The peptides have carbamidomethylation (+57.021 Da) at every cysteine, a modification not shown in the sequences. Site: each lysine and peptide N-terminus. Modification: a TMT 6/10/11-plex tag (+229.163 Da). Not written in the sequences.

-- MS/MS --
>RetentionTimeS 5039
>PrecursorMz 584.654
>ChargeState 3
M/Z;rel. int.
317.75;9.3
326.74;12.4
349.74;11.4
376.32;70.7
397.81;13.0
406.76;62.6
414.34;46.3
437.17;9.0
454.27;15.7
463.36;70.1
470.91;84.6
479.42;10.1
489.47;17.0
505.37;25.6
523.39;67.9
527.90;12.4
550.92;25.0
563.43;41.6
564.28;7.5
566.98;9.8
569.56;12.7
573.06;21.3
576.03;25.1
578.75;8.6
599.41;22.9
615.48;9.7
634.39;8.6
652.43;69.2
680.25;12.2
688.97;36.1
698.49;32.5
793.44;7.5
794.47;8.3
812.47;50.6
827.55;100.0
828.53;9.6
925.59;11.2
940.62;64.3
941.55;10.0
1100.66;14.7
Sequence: QLQVELCEM(ox)K
Posterior probability: 99%
Runners-up: none
Formula: C69[13C]8H132N16[15N]2O23S2; Calculated mass: 1750.9363 Da; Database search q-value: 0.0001; Taxon: Homo sapiens; Precursor neutral mass: 1750.940 Da
Peak assignments: 326.74 is y3++, 349.74 is b4++, 376.32 is y1, 406.76 is y4++, 414.34 is b5++, 454.27 is y5-H2O++ or b2-NH3, 463.36 is y5++, 470.91 is b6++, 505.37 is y2-H2O, 523.39 is y2, 527.90 is y6++, 550.92 is b7++, 578.75 is precursor-H2O+++, 599.41 is b3, 615.48 is b8++, 634.39 is y3-H2O, 652.43 is y3, 688.97 is b9++, 698.49 is b4, 794.47 is y4-H2O, 812.47 is y4, 827.55 is b5, 828.53 is b5 isotope, 925.59 is y5, 940.62 is b6, 941.55 is b6 isotope, 1100.66 is b7

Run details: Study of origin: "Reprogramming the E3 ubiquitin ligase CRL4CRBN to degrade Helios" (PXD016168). Derived from Homo sapiens. Experimental condition: run type: fraction series; strain: Jurkat; material: cells; health: T-cell acute lymphoblastic leukemia cell line; time: 4 hours; tmt channels: vehicle (DMSO) x3, ALV1 1 µM, ALV2 1 µM; fraction: 10. The protease here was trypsin. Acquisition details: instrument Orbitrap Fusion Lumos, fragmentation CID. Fragment tolerance: 0.5 m/z.